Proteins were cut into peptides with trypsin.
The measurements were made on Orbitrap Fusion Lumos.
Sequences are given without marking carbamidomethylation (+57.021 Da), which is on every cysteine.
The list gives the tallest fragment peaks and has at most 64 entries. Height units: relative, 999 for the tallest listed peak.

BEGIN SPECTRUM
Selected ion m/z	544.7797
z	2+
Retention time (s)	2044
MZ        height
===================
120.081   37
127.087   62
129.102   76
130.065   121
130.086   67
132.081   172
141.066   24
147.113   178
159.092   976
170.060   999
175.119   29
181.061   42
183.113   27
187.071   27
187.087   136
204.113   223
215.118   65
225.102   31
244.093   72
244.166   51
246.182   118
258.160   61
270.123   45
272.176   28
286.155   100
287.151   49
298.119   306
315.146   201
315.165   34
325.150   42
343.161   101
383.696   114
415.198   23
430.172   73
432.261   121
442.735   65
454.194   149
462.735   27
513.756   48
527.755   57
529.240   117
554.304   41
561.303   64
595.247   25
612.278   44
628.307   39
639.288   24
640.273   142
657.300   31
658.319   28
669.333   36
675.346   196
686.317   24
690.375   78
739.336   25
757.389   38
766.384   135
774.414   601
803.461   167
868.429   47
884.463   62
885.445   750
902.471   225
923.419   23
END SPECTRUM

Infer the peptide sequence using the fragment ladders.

Precursor: m/z 544.7797; charge: 2+; neutral mass: 1087.545 Da.

Here is the y series, read from the C-terminus and starting from water plus a proton (19.018):
y1 147.113: +128.095 = K
y2 246.182: +99.069 = V
y3 432.261: +186.079 = W
y4 561.303: +129.042 = E
y5 675.346: +114.043 = N
y6 774.414: +99.068 = V
y7 902.471: +128.057 = Q
What is left from the last y ion to MH+: 186.08 = W

We read the b series from the N-terminus, starting from a proton (1.007):
b2 315.146: +314.139 = possibly Q + W
b? 657.300: +342.154 = an unresolved gap
End of the b ladder to MH+ - H2O: 413.24 = an unresolved gap

Sequence matched: WQVNEWVK (theoretical mass 1087.545 Da).

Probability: 0.99
Fragment annotation: 129.102: y1-H2O, 130.086: y1-NH3, 147.113: y1, 159.092: W immonium, 244.093: int(NE), 246.182: y2, 258.160: int(WV-CO), 286.155: int(WV), 287.151: a2, 298.119: b2-NH3, 315.146: b2, 325.150: int(VNE-H2O), 343.161: int(VNE), 415.198: int(EWV), 430.172: int(NEW), 432.261: y3, 442.735: y7-H2O++, 529.240: int(VNEW), 561.303: y4, 639.288: b5-H2O, 640.273: b5-NH3, 657.300: b5, 658.319: y5-NH3, 675.346: y5, 757.389: y6-NH3, 774.414: y6, 884.463: y7-H2O, 885.445: y7-NH3, 902.471: y7